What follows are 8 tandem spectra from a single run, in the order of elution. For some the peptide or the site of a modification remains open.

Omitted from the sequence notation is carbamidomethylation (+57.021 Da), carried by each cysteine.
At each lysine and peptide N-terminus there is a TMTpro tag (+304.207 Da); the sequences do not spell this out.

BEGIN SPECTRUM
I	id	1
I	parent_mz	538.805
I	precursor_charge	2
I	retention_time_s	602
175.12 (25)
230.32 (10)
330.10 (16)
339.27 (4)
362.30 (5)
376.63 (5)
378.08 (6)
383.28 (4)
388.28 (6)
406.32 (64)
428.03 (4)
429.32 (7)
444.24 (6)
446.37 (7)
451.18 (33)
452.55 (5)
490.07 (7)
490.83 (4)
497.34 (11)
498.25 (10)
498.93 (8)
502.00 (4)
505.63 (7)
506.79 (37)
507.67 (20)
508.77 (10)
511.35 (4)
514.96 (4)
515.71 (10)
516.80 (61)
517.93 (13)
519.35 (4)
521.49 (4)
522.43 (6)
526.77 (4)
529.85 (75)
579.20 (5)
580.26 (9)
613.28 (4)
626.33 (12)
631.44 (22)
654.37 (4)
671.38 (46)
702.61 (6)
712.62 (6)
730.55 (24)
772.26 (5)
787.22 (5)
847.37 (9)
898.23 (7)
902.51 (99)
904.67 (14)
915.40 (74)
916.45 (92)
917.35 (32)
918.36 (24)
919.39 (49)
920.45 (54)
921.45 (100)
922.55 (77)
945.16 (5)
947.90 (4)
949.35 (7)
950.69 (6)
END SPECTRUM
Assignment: TPQVGDR (uncertain, 55%)
Labelled peaks: 175.12 y1 | 330.10 y3-NH3 | 406.32 b1 | 429.32 y4-NH3 | 446.37 y4 | 529.85 parent-H2O²⁺ | 631.44 b3 | 654.37 y6-NH3 | 671.38 y6 | 730.55 b4 | 902.51 b6

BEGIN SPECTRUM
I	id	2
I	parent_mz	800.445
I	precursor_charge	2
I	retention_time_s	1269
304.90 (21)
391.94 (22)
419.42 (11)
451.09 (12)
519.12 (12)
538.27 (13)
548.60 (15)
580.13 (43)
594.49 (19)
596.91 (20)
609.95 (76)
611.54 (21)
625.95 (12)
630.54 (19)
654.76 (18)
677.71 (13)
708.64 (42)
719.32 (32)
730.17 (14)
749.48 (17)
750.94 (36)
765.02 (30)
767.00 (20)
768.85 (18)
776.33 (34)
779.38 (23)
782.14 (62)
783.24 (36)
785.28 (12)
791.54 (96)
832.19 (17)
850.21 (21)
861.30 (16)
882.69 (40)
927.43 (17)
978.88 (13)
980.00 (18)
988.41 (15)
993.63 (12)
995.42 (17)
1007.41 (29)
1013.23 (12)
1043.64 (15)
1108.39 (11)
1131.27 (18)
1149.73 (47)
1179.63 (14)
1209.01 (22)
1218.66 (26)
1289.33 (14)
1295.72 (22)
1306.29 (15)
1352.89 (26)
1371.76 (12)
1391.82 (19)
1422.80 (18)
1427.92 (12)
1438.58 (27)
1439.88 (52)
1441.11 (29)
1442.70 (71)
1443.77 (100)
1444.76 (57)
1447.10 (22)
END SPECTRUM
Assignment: no reliable match

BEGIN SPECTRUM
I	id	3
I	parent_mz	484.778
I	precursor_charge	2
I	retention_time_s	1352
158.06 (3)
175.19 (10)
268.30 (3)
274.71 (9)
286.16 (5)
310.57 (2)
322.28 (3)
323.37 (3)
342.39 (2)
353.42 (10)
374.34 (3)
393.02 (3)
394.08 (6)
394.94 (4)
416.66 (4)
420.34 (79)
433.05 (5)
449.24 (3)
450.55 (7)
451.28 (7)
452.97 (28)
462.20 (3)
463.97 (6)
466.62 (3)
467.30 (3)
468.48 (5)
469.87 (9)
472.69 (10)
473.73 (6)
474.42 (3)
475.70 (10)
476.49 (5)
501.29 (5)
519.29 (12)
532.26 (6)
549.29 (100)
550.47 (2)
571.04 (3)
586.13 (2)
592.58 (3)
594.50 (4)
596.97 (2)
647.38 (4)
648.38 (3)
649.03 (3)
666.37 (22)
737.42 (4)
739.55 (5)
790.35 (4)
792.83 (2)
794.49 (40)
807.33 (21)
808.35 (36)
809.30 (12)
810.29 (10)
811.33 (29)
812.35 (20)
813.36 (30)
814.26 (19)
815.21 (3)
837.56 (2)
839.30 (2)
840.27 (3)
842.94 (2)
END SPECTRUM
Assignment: unassigned

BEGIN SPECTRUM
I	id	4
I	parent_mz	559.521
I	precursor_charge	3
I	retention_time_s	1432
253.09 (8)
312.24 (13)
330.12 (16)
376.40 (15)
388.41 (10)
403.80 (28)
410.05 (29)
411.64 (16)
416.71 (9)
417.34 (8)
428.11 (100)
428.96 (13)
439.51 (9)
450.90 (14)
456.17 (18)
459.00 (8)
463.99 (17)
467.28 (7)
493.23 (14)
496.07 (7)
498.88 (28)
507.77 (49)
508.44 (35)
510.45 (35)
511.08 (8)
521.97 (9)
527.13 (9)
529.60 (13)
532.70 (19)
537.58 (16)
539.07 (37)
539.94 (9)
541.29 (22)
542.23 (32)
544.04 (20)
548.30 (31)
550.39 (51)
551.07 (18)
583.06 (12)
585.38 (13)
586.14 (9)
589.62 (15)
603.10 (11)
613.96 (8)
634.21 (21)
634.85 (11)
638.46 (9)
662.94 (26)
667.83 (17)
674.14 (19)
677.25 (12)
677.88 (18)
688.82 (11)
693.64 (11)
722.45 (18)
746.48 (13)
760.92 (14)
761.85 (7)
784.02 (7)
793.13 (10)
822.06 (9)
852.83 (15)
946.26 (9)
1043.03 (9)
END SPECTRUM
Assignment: none found

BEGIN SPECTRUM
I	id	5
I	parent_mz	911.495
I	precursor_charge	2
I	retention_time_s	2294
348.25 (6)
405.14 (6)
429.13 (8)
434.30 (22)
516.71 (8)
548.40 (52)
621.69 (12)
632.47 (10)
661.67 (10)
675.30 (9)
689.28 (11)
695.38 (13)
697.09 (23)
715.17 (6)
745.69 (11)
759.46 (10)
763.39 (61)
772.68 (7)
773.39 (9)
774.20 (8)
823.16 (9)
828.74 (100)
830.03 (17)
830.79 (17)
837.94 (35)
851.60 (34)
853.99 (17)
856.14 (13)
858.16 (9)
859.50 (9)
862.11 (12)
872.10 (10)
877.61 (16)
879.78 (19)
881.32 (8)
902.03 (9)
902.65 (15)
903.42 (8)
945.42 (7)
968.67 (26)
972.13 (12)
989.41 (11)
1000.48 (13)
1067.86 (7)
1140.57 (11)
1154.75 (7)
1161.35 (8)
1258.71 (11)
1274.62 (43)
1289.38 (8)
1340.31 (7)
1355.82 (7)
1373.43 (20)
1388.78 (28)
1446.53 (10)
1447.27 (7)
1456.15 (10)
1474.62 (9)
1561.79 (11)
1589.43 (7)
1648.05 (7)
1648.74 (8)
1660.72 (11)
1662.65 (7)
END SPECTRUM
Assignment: EPQNGDSELPK (favoured, 75%)
Labelled peaks: 434.30 b1 | 548.40 y2 | 661.67 y3 | 773.39 b4 | 859.50 y5-H2O | 877.61 y5 | 902.65 parent-H2O²⁺ | 945.42 b6 | 1274.62 b9 | 1388.78 y10

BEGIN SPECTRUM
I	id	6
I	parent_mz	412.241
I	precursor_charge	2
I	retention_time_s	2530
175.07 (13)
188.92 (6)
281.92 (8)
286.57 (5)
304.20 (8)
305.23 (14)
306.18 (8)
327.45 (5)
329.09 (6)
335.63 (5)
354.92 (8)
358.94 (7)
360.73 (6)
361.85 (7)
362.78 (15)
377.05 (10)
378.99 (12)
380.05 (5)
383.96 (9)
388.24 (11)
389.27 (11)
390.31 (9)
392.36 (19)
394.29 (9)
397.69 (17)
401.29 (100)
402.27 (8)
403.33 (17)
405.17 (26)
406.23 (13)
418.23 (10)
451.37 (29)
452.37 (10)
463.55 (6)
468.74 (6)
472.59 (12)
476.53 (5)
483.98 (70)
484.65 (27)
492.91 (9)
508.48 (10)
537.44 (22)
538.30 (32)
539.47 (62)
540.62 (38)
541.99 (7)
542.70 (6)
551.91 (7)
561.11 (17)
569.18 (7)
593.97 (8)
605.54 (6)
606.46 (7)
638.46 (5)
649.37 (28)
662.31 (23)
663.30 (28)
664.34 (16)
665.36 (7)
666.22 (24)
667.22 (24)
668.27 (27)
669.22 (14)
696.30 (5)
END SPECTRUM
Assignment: no peptide assigned

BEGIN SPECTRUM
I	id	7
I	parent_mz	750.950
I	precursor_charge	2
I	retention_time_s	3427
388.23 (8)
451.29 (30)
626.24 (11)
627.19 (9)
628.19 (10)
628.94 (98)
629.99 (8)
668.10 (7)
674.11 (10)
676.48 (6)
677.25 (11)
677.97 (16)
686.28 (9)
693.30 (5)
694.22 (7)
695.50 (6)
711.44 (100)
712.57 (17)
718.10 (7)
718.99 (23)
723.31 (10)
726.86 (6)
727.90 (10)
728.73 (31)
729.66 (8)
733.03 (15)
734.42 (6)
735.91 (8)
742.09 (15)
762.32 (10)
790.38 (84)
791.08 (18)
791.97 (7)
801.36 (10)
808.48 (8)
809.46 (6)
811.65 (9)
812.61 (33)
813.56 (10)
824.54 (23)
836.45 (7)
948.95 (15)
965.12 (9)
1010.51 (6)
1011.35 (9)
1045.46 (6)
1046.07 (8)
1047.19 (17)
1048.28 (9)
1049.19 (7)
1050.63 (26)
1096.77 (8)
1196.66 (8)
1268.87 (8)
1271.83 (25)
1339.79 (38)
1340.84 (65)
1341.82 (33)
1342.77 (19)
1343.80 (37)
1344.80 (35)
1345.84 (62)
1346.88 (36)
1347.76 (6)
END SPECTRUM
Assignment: no peptide assigned

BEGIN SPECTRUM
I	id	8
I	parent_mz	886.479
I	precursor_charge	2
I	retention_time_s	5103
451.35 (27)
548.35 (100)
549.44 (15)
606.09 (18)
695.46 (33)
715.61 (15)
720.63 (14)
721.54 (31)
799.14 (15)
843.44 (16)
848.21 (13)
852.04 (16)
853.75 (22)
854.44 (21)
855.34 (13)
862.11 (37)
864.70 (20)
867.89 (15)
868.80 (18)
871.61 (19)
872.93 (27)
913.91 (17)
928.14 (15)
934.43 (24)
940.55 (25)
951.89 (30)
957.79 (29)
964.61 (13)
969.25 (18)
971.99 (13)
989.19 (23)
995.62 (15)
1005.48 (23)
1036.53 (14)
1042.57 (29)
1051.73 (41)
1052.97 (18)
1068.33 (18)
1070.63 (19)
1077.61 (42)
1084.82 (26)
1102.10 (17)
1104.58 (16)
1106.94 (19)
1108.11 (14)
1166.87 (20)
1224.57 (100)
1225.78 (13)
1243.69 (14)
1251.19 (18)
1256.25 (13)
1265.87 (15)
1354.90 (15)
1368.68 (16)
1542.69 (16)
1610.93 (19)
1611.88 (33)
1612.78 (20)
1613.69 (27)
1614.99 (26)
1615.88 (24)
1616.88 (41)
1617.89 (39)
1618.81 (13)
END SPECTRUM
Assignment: EGDDWGIFPK (favoured, 70%)
Labelled peaks: 451.35 y1 | 548.35 y2 | 549.44 y2+i | 606.09 b3 | 695.46 y3 | 721.54 b4 | 964.61 b6 | 1051.73 y6 | 1077.61 b7 | 1166.87 y7 | 1224.57 b8

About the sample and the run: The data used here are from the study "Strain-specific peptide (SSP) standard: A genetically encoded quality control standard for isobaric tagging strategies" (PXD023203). The sample originates from Mus musculus. A TMTpro 16-plex reference sample built from liver proteomes of eight genetically divergent mouse strains serves as a standard to measure reporter-ion interference, using peptides carrying strain-specific missense variants. The same mixed standard was injected in triplicate with three acquisition methods (high-resolution MS2, SPS-MS3, real-time-search MS3), each with and without FAIMS ion mobility. Recorded for this sample: material: liver; mixed channels: liver from 8 mouse strains (129S1/SvImJ, A/J, C57BL/6J, CAST/EiJ, NOD/ShiLtJ, NZO/HlLtJ, PWK/PhJ, WSB/EiJ). Proteins were digested with trypsin. Fragmentation: CID; instrument: Orbitrap Eclipse. MS2 resolution: low (0.5 m/z tolerance).